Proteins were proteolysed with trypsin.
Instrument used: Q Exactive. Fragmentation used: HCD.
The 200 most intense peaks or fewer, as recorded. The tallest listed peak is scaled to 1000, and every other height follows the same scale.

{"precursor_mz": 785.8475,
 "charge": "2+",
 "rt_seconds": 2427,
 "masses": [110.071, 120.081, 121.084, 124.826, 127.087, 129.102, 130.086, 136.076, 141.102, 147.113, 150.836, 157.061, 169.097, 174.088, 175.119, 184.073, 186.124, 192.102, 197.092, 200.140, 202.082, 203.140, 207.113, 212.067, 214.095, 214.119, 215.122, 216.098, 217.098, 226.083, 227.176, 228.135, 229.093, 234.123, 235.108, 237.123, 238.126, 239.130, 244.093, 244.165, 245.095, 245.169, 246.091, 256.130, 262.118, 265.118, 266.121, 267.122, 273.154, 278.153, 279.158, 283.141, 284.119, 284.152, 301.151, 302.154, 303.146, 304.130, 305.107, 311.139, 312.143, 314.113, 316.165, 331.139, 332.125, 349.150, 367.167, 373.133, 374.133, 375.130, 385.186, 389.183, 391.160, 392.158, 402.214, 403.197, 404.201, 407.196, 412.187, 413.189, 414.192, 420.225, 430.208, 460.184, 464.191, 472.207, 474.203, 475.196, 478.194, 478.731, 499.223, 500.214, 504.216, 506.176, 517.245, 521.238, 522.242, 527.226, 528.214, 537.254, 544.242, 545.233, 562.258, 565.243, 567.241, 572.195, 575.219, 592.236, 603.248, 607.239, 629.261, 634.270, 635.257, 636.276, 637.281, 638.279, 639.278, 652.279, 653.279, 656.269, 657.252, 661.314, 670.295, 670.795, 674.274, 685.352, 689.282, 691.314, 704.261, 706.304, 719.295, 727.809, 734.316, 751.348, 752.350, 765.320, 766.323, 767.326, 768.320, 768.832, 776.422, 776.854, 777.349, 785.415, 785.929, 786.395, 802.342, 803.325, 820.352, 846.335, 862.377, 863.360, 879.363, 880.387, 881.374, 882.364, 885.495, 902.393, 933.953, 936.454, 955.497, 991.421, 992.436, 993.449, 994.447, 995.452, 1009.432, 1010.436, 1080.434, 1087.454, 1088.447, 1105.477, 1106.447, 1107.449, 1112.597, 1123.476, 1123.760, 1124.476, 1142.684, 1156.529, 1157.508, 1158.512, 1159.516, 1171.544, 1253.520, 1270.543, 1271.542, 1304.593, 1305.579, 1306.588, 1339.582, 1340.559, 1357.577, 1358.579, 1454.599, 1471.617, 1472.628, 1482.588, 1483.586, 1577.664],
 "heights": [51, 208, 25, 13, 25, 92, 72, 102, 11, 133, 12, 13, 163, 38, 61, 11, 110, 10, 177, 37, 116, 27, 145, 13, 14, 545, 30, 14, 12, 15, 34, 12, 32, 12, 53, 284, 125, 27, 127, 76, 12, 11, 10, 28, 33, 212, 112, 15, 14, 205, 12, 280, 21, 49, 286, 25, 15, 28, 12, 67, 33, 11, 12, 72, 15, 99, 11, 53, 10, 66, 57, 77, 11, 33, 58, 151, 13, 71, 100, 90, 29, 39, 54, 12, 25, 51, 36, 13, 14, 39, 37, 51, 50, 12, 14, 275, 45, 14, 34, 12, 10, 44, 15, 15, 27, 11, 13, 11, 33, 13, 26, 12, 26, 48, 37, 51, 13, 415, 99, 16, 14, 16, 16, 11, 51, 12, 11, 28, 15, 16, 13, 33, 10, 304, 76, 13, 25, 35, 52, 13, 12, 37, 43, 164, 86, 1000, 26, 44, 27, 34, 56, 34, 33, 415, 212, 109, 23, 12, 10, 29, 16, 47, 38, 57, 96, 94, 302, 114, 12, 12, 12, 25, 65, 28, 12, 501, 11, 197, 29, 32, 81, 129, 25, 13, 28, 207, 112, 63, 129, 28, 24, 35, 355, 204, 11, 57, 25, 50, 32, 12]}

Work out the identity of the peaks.
* 147.11 = y1
* 278.15 = y2
* 407.20 = y3
* 521.24 = y4
* 652.28 = y5
* 751.35 = y6
* 880.39 = y7
* 1009.43 = y8
* 1123.48 = y9
* 1270.54 = y10
* 1357.58 = y11
* 1471.62 = y12
* 214.12 = b2
* 301.15 = b3
* 562.26 = b5
* 820.35 = b7
* 129.10 = y1-H2O
* 130.09 = y1-NH3
* 389.18 = y3-H2O
* 504.22 = y4-NH3
* 634.27 = y5-H2O
* 635.26 = y5-NH3
* 734.32 = y6-NH3
* 862.38 = y7-H2O
* 863.36 = y7-NH3
* 991.42 = y8-H2O
* 1106.45 = y9-NH3
* 1253.52 = y10-NH3
* 1340.56 = y11-NH3
* 1454.60 = y12-NH3
* 197.09 = b2-NH3
* 283.14 = b3-H2O
* 430.21 = b4-H2O
* 545.23 = b5-NH3
* 674.27 = b6-NH3
* 802.34 = b7-H2O
* 803.33 = b7-NH3
* 902.39 = b8-NH3
* 186.12 = a2
* 273.15 = a3
* 174.09 = internal NS-CO
* 184.07 = internal NS-H2O
* 202.08 = internal NS
* 207.11 = internal SF-CO
* 216.10 = internal NE-CO
* 217.10 = internal SF-H2O
* 226.08 = internal NE-H2O
* 234.12 = internal FN-CO
* 235.11 = internal SF
* 244.09 = internal NE
* 246.09 = internal MN
* 262.12 = internal FN
* 331.14 = internal NSF-H2O
* 349.15 = internal NSF
* 373.13 = internal NEE
* 391.16 = internal FNE
* 472.21 = internal NEEV
* 474.20 = internal EVMN
* 478.19 = internal SFNE
* 506.18 = internal MNEM
* 120.08 = immonium F
* 121.08 = immonium F iso1
* 215.12 = b2 iso1
* 245.10 = internal NE iso1
* 279.16 = y2 iso1
* 302.15 = b3 iso1
* 374.13 = internal NEE iso1
* 522.24 = y4 iso1
* 653.28 = y5 iso1
* 752.35 = y6 iso1
* 1010.44 = y8 iso1
* 1107.45 = y9-NH3 iso1
* 1124.48 = y9 iso1
* 1271.54 = y10 iso1
* 1358.58 = y11 iso1
* 1472.63 = y12 iso1

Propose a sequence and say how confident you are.
VNSFNEEVMNEMK [99%]

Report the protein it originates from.
Trifunctional enzyme subunit alpha, mitochondrial (PSYICH_LOCUS4018, A0A9P0CMP8), residues 56 to 68.

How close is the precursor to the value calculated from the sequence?
Computed m/z 785.8474, giving +0.1 ppm error.